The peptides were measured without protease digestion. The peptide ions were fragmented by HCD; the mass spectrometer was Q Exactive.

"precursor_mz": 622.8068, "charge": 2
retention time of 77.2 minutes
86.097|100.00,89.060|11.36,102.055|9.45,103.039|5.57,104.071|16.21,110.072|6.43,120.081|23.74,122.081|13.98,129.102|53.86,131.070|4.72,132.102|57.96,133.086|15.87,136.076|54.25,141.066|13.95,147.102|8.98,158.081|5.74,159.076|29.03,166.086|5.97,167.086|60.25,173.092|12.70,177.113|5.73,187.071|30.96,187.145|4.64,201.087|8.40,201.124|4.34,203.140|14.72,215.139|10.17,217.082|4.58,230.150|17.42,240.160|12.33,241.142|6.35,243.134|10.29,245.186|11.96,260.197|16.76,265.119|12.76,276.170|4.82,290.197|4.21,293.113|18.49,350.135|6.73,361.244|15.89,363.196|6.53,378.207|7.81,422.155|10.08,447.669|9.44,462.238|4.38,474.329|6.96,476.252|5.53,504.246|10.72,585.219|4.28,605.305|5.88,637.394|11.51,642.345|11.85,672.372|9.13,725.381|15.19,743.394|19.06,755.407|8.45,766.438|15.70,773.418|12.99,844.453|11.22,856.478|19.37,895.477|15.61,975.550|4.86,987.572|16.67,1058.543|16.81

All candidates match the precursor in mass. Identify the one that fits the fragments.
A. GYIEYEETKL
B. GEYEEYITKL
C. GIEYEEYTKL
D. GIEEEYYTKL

Final answer: B, GEYEEYITKL. Matching the b and y ions to the spectrum gives 3 for A, 10 for B, 3 for C and 3 for D.

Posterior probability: 99%
Fragment assignments: imm L/I at 86.097 | imm E at 102.055 | y1 at 132.102 | imm Y at 136.076 | a2 at 159.076 | b2 at 187.071 | y2 at 260.197 | b3 at 350.135 | y3 at 361.244 | int. EYE at 422.155 | y4 at 474.329 | int. YEEY at 585.219 | y5 at 637.394 | y6 at 766.438 | y7 at 895.477 | y8 at 1058.543